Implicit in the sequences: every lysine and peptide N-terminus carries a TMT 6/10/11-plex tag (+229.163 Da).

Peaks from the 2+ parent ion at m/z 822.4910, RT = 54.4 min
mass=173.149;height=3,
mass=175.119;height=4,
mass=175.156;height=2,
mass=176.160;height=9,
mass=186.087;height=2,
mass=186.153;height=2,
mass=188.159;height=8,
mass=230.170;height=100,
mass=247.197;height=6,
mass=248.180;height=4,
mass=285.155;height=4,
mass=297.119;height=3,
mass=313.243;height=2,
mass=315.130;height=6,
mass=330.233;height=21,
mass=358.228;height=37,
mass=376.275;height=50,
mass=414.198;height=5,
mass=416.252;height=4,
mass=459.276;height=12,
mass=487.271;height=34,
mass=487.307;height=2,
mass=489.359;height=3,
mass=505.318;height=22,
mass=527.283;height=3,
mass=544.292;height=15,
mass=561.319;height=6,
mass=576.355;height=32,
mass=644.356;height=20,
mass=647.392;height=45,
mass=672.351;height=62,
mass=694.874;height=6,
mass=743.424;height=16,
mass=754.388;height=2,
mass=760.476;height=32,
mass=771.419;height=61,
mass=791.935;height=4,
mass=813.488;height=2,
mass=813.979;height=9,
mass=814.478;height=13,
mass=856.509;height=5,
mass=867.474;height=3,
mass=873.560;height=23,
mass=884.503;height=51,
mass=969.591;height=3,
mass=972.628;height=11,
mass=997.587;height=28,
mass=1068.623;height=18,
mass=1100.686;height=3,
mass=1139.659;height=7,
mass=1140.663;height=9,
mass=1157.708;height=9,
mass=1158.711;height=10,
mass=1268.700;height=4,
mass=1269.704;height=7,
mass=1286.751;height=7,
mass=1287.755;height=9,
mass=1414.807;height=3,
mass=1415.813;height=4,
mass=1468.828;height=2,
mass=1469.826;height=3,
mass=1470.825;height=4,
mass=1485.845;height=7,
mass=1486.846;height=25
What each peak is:
- int. GQ, 186.087
- cleaved tag, 230.170
- int. GQV, 285.155
- int. EGQ-H2O, 297.119
- int. EGQ, 315.130
- a1, 330.233
- b1, 358.228
- y1, 376.275
- int. EGQV, 414.198
- a2, 459.276
- b2, 487.271
- y2-H2O, 487.307
- y2, 505.318
- b3, 544.292
- y3, 576.355
- a4, 644.356
- y4, 647.392
- b4, 672.351
- a5, 743.424
- b5-NH3, 754.388
- y5, 760.476
- b5, 771.419
- p-H2O^2+, 813.488
- p-NH3^2+, 813.979
- p-NH3^2+ iso1, 814.478
- a6, 856.509
- b6-NH3, 867.474
- y6, 873.560
- b6, 884.503
- a7, 969.591
- y7, 972.628
- b7, 997.587
- b8, 1068.623
- y8, 1100.686
- b9, 1139.659
- b9 iso1, 1140.663
- y9, 1157.708
- y9 iso1, 1158.711
- b10, 1268.700
- y10, 1286.751
- y10 iso1, 1287.755
Assignment: QEGQVIIAAEK
Confidence in the match: 99%
Next best: -
Monoisotopic mass: 1642.9660 Da
Error: +0.9 ppm
Bond coverage: 10 of 10
From protein: RNA-directed DNA polymerase (polyprotein, Q24262)
Taxon: Drosophila melanogaster
Residues whose order the peaks leave open: none

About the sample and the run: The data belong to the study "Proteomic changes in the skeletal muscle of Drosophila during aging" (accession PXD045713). Sampled organism(s): Drosophila melanogaster. Sample details: run type: fraction series; strain: w1118; material: thorax (skeletal muscle), male; mixed conditions: age 1 week and 8 weeks; fraction: 10. For digestion, trypsin was used. The measurements used Orbitrap Fusion as the mass spectrometer and HCD for fragmentation.